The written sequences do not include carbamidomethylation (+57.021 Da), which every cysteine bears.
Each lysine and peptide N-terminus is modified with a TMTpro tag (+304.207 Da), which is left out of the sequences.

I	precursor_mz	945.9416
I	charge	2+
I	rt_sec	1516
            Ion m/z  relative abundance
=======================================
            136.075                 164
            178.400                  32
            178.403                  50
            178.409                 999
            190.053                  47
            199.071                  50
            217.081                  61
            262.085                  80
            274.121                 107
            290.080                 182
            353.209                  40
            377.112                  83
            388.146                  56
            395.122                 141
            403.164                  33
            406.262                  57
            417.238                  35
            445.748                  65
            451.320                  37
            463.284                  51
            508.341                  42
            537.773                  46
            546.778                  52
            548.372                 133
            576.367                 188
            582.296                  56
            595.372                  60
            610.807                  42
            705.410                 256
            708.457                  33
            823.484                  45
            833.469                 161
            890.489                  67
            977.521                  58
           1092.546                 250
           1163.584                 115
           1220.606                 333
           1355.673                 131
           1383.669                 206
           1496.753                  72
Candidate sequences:
1) TGIEQGSDAGYLCES (prob. 99%)
Modified residues: only the fixed ones | Calculated monoisotopic mass: 1889.8638 Da | Precursor error: +2.6 ppm | Explained intensity: 63% | Bonds covered: 12 of 14 | From protein: Trifunctional enzyme subunit alpha, mitochondrial (HADHA, P40939) | Protein positions: 310-324 | Taxon: Homo sapiens | Residues whose order the peaks leave open: C13-S15
Fragment ions:
y3 395.122
b1 406.262
b2 463.284
b3 576.367
b4 705.410
b5 833.469
b6 890.489
b7 977.521
b8 1092.546
b9 1163.584
b10 1220.606
b11 1383.669
b12 1496.753
y2-H2O 217.081
y3-H2O 377.112
a3 548.372
a11 1355.673
internal CE-CO 262.085
internal LC 274.121
internal CE 290.080
internal QGSD 388.146
internal LCE 403.164
immonium Y 136.075

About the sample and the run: Species: Homo sapiens. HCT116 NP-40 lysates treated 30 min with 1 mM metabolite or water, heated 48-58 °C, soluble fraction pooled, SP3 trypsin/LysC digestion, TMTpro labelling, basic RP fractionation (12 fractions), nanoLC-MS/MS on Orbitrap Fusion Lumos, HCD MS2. Conditions of this sample: strain: HCT116; material: cell lysate; extract: soluble fraction after 48-58 °C heat gradient; multiplexed treatments: water control, O-acetyl-ADP-ribose, ADP-ribose, nicotinamide, NAD, AMP (1 mM each). The digestion used trypsin. Instrument used: Orbitrap Fusion Lumos. Fragmentation used: HCD.